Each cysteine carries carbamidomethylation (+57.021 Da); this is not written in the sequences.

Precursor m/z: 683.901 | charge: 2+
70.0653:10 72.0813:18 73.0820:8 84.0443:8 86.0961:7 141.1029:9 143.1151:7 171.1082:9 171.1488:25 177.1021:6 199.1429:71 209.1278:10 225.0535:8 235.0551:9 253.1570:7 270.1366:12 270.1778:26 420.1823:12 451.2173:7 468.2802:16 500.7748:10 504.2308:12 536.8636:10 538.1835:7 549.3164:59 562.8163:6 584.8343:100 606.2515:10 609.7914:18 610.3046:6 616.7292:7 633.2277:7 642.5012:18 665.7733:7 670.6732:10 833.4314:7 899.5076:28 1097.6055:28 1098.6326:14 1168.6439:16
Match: VVAPTPEQITAIK, probability 90%
Theoretical neutral mass: 1365.7868 Da
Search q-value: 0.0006
Source protein: U2 small nuclear ribonucleoprotein A (L484_004697, W9S9M5)
Residues: 202-214
Observed mass: 1365.787 Da
Peak identities: 70.07 (Imm-P), 72.08 (Imm-V), 84.04 (Imm-E-H2O), 86.10 (Imm-L/I), 171.15 (a2+), 199.14 (b2+), 270.18 (b3+), 468.28 (b5+), 500.77 (y9++), 549.32 (y10++), 584.83 (y11++), 899.51 (y8+), 1097.61 (y10+), 1168.64 (y11+)

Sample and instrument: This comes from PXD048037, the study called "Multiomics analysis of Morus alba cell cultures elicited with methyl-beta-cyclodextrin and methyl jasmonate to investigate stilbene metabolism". Source organism: Morus alba. Sample conditions: material: suspension culture cells; extract: total protein, phenol extraction, tryptic digest; time: 72 h. Peptides were generated by digestion with trypsin. The instrument was 6550 iFunnel Q-TOF LC/MS, and the fragmentation method was CID.